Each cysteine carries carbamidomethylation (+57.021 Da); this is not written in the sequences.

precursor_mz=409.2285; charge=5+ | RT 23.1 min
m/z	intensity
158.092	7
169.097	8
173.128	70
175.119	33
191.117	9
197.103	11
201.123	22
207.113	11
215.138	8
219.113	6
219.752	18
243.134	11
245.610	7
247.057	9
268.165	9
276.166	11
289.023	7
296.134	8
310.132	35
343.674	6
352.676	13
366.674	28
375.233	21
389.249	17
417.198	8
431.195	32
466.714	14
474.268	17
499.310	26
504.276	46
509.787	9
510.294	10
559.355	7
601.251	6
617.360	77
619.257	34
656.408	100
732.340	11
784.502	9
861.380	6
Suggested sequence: HSHAGELEALGGVKPAVLTR
Conf.: 0.99
Competing matches: n/a
PTMs: none; Molecular formula: C89H148N28O27; Calculated mass: 2041.1069 Da; Intensity explained: 55%; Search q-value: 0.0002; Neutral mass: 2041.106 Da; Order taken from the database: H1-G5, G11-V13, A16-V17
Fragment annotation:
158.092	7	y(1)-NH3
169.097	8	internal PA
173.128	70	unassigned
175.119	33	y(1)
191.117	9	unassigned
197.103	11	a(2)
201.123	22	unassigned
207.113	11	unassigned
215.138	8	internal LT
219.113	6	unassigned
219.752	18	unassigned
243.134	11	internal EL
245.610	7	b(5) 2+
247.057	9	unassigned
268.165	9	internal PAV
276.166	11	y(2)
289.023	7	unassigned
296.134	8	internal SHA
310.132	35	b(6) 2+
343.674	6	unassigned
352.676	13	unassigned
366.674	28	b(7) 2+
375.233	21	unassigned
389.249	17	y(3)
417.198	8	unassigned
431.195	32	b(8) 2+
466.714	14	b(9) 2+
474.268	17	unassigned
499.310	26	y(10) 2+
504.276	46	unassigned
509.787	9	unassigned
510.294	10	unassigned
559.355	7	y(5)
601.251	6	b(6)-H2O
617.360	77	unassigned
619.257	34	b(6)
656.408	100	y(6)
732.340	11	b(7)
784.502	9	y(7)
861.380	6	b(8)

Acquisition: Peptides were produced with trypsin as the protease. Fragmentation was carried out by HCD, with Q Exactive HF as the instrument.